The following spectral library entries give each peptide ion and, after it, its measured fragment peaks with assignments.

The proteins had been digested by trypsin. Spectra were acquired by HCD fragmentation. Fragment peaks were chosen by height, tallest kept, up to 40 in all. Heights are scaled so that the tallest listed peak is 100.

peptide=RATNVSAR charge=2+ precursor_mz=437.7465
112.087 23 imm. R-NH3
115.087 14
116.072 8
129.103 19
140.082 6
141.102 7
157.109 13 y1-H2O
158.093 27 y1-NH3
169.098 6
175.120 68 y1
183.127 11
201.124 8
211.120 11 b2-NH3
229.130 13 y2-NH3
306.168 9 b6-H2O(2+)
316.164 10 y3-NH3
333.189 6 y3
388.221 10
407.224 8
408.225 8
415.738 8
428.744 10 precursor-H2O(2+)
429.235 100 precursor-NH3(2+)
443.239 19 b4
497.283 7
514.311 17 a5
542.307 18 b5
546.303 9 y5
611.332 8 b6-H2O
612.314 9 b6-NH3
629.339 22 b6
647.349 30 y6
655.354 7
672.381 29 a7
673.375 10
700.376 22 b7
701.369 9
718.387 43 y7
743.398 7
815.441 19
Probability: 99%

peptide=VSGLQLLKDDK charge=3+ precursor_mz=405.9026
120.081 27
129.103 93 y1-H2O
130.087 36 y1-NH3
136.076 61
143.118 70 int. GL-CO
145.061 16 int. SG
147.114 56 y1
159.114 54 a2
171.113 27 int. GL
175.120 16
181.098 14
187.108 23 b2
226.119 16 b3-H2O
226.463 13
242.151 35 int. LQ
244.131 15 b3
258.146 29 int. SGL
262.141 100 y2
288.204 37
299.172 22 int. GLQ
355.235 14 int. LQL
377.170 46 y3
386.205 20 int. SGLQ
421.245 19 y7-H2O(2+)
421.738 29 y7-NH3(2+)
486.792 14 y8(2+)
505.262 53 y4
515.302 17 y9(2+)
558.819 20 y10(2+)
580.322 15
581.324 23
618.344 62 y5
619.356 18
695.350 18
696.361 25
731.433 76 y6
841.479 14 y7-H2O
842.467 50 y7-NH3
855.498 14
859.496 31 y7
Probability: 99%

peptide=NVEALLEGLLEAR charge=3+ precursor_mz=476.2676
120.081 17
127.087 6
129.103 6
141.103 10
143.119 22 int. GL-CO
158.094 13 y1-NH3
169.098 9
171.114 6 int. GL
173.093 6 int. EA-CO
175.120 36 y1
185.130 6 int. AL
186.125 60 a2
199.182 10
201.088 20 int. EA
214.120 36 b2
215.141 7 int. LE-CO
226.463 7
229.133 10 y2-NH3
243.134 17 int. LE
244.646 8 y4(2+)
246.157 73 y2
300.156 17 int. VEA
314.173 13 int. EAL
340.165 6
343.162 22 b3
375.200 64 y3
380.147 6
397.171 8 b4-NH3
414.200 55 b4
482.264 6
488.285 100 y4
499.288 8 a5
510.262 8 b5-NH3
527.285 27 b5
601.371 16 y5
640.368 11 b6
658.391 78 y6
769.424 16
787.435 43 y7
900.520 11 y8
Probability: 99%